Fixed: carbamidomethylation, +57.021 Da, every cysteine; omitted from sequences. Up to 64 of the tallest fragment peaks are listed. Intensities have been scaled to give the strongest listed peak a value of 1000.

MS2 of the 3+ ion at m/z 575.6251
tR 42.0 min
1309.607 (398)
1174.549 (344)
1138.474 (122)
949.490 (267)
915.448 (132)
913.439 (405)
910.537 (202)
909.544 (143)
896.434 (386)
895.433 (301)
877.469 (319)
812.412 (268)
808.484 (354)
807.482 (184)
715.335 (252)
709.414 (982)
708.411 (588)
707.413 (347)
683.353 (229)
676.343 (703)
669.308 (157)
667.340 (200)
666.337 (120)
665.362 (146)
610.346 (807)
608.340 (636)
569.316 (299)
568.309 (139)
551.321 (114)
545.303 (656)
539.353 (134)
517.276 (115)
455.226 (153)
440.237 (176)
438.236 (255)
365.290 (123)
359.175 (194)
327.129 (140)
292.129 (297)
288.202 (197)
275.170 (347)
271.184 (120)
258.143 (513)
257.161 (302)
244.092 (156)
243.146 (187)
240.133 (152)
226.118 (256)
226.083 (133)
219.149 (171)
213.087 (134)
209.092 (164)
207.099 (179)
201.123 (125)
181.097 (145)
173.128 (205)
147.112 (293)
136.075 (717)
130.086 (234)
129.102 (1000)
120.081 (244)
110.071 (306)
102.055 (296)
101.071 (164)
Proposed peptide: KALSNMMHFGGYIQK [0.99]
Modifications: none; Elemental formula: C77H121N21O20S2; Monoisotopic mass: 1723.8538 Da; Backbone bonds with an ion: 8 of 14; Protein's organism: Mus musculus; Order not fixed by the main ion series: K1-M7
Fragment matches:
147.112 → y1+
275.170 → y2+
551.321 → y4+
608.340 → y5+
665.362 → y6+
949.490 → y8+
913.439 → b8+
1174.549 → b11+
669.308 → b12++
129.102 → y1-H2O+
130.086 → y1-NH3+
257.161 → y2-H2O+
258.143 → y2-NH3+
895.433 → b8-H2O+
101.071 → immonium Q
110.071 → immonium H
120.081 → immonium F
136.075 → immonium Y

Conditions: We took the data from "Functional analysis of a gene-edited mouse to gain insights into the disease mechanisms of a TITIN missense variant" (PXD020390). In terms of species, the sample is from Mus musculus. The digesting enzyme was trypsin. The peptides were measured on Q Exactive.